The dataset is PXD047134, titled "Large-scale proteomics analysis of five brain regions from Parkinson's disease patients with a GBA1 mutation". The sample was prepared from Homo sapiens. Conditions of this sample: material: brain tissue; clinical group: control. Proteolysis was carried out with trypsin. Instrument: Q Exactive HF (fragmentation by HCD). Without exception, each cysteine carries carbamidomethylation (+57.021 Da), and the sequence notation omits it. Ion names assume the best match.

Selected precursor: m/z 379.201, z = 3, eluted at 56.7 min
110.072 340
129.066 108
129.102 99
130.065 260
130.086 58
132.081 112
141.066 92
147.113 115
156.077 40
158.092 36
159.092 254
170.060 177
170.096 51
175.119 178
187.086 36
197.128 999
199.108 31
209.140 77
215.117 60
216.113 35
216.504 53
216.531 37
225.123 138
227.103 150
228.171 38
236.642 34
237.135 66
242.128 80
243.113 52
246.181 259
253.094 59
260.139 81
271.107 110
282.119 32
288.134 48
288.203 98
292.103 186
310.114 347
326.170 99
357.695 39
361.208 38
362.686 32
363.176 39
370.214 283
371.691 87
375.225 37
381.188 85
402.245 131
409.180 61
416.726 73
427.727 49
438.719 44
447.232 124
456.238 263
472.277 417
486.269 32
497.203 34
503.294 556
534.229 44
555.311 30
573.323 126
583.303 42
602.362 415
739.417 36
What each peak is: y(1)-H2O = 129.102 | y(1)-NH3 = 130.086 | y(1) = 147.113 | y(2)-H2O = 228.171 | y(2) = 246.181 | y(3) = 375.225
Matches:
1. TTEVGSVSEVK (very likely, 90%)
Molecular formula: C47H82N12O20; Bond coverage: 3 of 10; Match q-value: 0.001; Measured neutral mass: 1134.581 Da